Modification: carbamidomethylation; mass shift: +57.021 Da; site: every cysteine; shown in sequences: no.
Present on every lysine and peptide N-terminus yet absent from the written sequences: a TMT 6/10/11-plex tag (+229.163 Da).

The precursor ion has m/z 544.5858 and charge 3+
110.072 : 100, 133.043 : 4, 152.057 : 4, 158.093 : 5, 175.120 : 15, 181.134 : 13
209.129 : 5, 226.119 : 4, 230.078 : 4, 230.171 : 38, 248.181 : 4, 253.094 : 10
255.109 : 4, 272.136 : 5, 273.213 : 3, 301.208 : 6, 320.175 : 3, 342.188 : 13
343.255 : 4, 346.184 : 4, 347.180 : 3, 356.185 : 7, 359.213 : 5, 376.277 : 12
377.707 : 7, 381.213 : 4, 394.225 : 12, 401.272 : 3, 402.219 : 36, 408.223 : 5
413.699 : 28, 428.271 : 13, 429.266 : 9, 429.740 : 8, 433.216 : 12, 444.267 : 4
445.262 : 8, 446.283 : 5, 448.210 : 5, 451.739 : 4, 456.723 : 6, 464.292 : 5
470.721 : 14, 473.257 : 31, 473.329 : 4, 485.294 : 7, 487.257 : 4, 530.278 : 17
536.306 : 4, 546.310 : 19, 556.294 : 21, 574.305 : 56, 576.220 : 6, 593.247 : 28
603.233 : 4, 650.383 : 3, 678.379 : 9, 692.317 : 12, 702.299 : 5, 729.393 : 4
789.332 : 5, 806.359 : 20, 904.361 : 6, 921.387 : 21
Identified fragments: y1 +R 175.120 | y3 +GN 346.184 | y4 +S 433.216 | y5 +C 593.247 | y6 +V 692.317 | y7 +N 806.359 | y8 +D 921.387 | b2 +GN(+0.98) 402.219 | b3 +A 473.257 | b4 +T 574.305 | b5(2+) +H 356.185 | b6(2+) +D 413.699 | b7(2+) +N 470.721 | y1-17 158.093 | y2-17 272.136 | y5-17 576.220 | y7-17 789.332 | y8-17 904.361 | b4-18 556.294 | b5-18(2+) 347.180 | a3 445.262 | a4 546.310 | internal DN 230.078 | internal HD 253.094 | imm(H) 110.072 | imm(C(cam)) 133.043 | whole tag 230.171
Sequence: GN(+0.98)ATHDNVCSGNR
P(correct): 99%
Elemental formula: C60[13C]4H103N22[15N]O25S | Error: +2.1 ppm | Species: Mus musculus | Measured neutral mass: 1630.736 Da | Order not fixed by the main ion series: G1-N2, G11-N12

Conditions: Derived from Mus musculus. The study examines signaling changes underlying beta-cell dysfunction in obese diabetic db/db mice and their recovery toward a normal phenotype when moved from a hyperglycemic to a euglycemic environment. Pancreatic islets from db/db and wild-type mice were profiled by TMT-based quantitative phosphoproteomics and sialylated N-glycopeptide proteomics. Sample details: strain: C57BL/6J; material: pancreatic islets.